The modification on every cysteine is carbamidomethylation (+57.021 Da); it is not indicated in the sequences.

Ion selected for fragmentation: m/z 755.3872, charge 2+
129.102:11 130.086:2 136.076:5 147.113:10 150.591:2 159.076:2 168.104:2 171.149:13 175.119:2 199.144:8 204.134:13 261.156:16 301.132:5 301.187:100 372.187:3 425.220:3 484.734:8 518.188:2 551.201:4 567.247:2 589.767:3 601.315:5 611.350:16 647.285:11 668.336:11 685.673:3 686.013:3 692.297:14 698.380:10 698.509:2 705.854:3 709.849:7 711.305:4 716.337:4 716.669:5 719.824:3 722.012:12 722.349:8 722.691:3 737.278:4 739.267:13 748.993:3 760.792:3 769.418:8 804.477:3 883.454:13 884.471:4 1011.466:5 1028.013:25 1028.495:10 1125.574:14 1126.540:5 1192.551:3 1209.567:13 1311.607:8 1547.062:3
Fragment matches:
147.11 → y1
204.13 → y2
301.19 → y3
611.35 → y6
698.38 → y7
769.42 → y8
883.45 → y9
1126.54 → y11
1311.61 → y13
705.85 → y14 2+
199.14 → b2
1209.57 → b12
129.10 → y1-H2O
130.09 → y1-NH3
1192.55 → b12-NH3
171.15 → a2
159.08 → AS internal
Top candidate: VVNAN[+0.9840]QNASPNVPGK
Posterior probability: 40%
Competing matches: VVNANQ[+0.9840]NASPNVPGK (35%); VVN[+0.9840]ANQNASPNVPGK (20%)
Protein's organism: Homo sapiens
Precursor neutral mass: 1508.760 Da

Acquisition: organism=Homo sapiens. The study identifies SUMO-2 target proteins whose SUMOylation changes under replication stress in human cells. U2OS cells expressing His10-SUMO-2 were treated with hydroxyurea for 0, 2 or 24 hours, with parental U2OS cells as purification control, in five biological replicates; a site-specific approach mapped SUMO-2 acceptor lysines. Conditions of this sample: strain: U2OS; treatment: hydroxyurea; time: 2 h; extract: His10-SUMO-2 conjugate purification (denaturing). Protease for the digest: trypsin. Fragmentation method: HCD.